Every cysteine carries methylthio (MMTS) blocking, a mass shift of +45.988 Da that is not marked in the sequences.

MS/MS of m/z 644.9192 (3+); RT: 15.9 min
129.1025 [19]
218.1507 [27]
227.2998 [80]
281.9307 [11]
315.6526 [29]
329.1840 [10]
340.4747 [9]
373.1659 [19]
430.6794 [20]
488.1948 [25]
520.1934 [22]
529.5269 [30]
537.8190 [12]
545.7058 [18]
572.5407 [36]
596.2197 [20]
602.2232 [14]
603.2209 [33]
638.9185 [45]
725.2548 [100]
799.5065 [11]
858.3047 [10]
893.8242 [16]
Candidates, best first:
  SRRDDDDDDDEDHEAK | 99%
Elemental formula: C72H109N25O38 | Mass error: -0.4 ppm | Backbone bonds with an ion: 9 of 15 | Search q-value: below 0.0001 | Measured neutral mass: 1931.736 Da
Peak identities:
ion	m/z
y_1-H2O	129.1025
y_2	218.1507
b_5++	315.6526
y_3-H2O	329.1840
b_6++	373.1659
b_7++	430.6794
b_8++	488.1948
b_9++	545.7058
b_10++	603.2209
p-H2O+++	638.9185
b_12++	725.2548
b_14++	858.3047
b_15++	893.8242

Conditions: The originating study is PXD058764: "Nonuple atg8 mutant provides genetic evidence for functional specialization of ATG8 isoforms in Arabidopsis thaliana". Species sampled: Arabidopsis thaliana. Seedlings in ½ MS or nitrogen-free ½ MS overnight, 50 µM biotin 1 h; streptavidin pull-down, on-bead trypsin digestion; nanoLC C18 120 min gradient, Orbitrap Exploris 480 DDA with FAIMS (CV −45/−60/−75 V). Recorded for this sample: strain: Col-0; material: seedlings, 7-day-old; extract: streptavidin pull-down of biotinylated proteins, on-bead trypsin digest. Enzymatic digestion was performed using trypsin. The measurements used Orbitrap Exploris 480 as the mass spectrometer and HCD for fragmentation.